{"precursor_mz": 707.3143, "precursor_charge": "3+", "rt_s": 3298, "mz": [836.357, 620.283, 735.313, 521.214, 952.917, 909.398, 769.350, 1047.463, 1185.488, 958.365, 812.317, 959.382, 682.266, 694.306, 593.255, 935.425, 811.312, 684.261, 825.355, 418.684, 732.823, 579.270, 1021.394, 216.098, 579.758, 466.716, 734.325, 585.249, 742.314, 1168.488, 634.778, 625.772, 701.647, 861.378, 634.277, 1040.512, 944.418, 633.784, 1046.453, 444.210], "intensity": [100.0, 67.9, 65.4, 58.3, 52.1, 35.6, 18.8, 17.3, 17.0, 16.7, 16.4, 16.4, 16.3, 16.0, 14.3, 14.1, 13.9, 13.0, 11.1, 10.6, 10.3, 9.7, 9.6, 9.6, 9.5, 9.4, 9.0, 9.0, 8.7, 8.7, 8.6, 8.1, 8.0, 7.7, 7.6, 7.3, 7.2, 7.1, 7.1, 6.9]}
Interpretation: TNSPAWHDEFVTDVC[Propionamide]N[Deamidated]GR (prob. 0.90)
PTMs: propionamide on C15 and deamidation on N16
Calculated mass: 2118.9065 Da
Precursor mass error: +6.9 ppm
From protein: Protein kinase C epsilon type (PRKCE, Q02156)
Species: Homo sapiens
Neutral mass: 2118.921 Da
Residues whose order the peaks leave open: T1-N2, S3-A5, W6-F10, C15-R18
Annotated peaks: 521.214 = y4; 620.283 = y5 +V; 735.313 = y6 +D; 836.357 = y7 +T; 418.684 = y7 2+; 935.425 = y8 +V; 825.355 = y13 2+; 952.917 = y16 2+ +SPA; 216.098 = b2 +TN; 1185.488 = b10; 593.255 = b10 2+; 1021.394 = b9-NH3; 633.784 = b11-H2O 2+; 634.277 = b11-NH3 2+; 742.314 = b13-NH3 2+; 634.778 = b11-NH3 2+ isotope

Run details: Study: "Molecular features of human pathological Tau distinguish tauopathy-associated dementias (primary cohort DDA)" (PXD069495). The sample was taken from Homo sapiens. The sample: material: cerebral cortex; clinical group: Alzheimer disease; extract: sarkosyl-insoluble fraction. Peptides were generated by digestion with trypsin. The experiment used timsTOF Pro as its mass spectrometer.